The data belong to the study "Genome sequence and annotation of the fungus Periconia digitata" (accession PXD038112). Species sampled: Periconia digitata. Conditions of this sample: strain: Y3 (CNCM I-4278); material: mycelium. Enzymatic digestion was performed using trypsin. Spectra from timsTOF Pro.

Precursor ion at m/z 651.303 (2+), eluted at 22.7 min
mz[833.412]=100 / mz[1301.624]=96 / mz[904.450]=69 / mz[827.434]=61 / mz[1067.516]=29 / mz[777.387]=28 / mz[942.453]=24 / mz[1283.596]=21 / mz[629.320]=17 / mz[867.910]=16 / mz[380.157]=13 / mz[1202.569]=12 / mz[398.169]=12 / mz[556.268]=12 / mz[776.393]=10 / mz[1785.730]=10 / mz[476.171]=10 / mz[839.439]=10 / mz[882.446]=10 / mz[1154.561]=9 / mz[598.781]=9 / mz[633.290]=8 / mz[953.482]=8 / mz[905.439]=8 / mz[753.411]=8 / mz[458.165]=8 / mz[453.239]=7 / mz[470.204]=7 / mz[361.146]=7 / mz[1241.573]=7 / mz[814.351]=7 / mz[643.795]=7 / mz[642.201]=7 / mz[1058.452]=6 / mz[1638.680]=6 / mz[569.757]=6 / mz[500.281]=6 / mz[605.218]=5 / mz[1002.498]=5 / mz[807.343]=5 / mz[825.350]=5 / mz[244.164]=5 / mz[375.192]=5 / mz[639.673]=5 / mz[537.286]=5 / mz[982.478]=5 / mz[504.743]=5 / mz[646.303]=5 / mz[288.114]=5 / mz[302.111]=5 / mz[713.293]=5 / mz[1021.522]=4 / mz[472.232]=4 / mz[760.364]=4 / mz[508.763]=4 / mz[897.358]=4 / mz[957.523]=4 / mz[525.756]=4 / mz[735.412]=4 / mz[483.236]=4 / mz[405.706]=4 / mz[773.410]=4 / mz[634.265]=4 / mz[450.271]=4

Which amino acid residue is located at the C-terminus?
Lysine (K).

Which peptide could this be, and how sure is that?
FSYAGFEQQPK
Match confidence: 0.99

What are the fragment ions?
244.164,y(2)
380.157,b(3)-H2O
398.169,b(3)
500.281,y(4)
629.320,y(5)
776.393,y(6)
833.412,y(7)
904.450,y(8)
1058.452,b(9)
1067.516,y(9)